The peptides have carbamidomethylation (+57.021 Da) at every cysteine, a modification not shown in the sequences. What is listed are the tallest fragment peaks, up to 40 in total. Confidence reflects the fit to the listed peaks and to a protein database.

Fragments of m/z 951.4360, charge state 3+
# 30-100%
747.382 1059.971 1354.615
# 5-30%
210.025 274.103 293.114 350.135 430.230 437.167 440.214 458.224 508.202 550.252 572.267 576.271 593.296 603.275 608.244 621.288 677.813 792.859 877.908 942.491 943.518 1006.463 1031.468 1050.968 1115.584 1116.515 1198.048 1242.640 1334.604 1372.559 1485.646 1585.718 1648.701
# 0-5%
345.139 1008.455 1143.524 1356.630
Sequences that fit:
1. LASGEYIGCFGLTEPNHGSDPGSMVTR [highly likely, 90%]
Mass error: -1.5 ppm; Protein match: glutaryl-CoA dehydrogenase (ETF) (gcdH, Q9I671); Position in protein: 128-154; Taxon: Pseudomonas aeruginosa; Measured neutral mass: 2851.286 Da; Order taken from the database: L1-A2, S3-E5, C9-F10, G11-L12, T13-E14, P15-N16, G18-D20, P21-R27
Marked peaks: 747.382 -> y7 | 1059.971 -> y20++ | 1354.615 -> y13 | 1116.515 -> y21++ | 1198.048 -> y22++ | 621.288 -> b6 | 677.813 -> y13++ | 274.103 -> SGE internal | 1006.463 -> y10 | 437.167 -> SGEY internal | 877.908 -> y17++ | 603.275 -> b6-H2O | 593.296 -> a6 | 458.224 -> b5 | 1031.468 -> y19++ | 792.859 -> y15++ | 440.214 -> b5-H2O | 293.114 -> EY internal | 350.135 -> GEY internal | 572.267 -> y11++ | 430.230 -> a5 | 1334.604 -> y25++ | 1050.968 -> y20-H2O++ | 608.244 -> PNHGSD internal | 345.139 -> ASGE internal | 1143.524 -> y11

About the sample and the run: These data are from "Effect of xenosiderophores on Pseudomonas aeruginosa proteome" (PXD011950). Taxon: Pseudomonas aeruginosa PAO1. Sample conditions: strain: PAO1; material: cell lysate; medium: iron-starvation medium. Digestion was done with trypsin. Instrument = Q Exactive.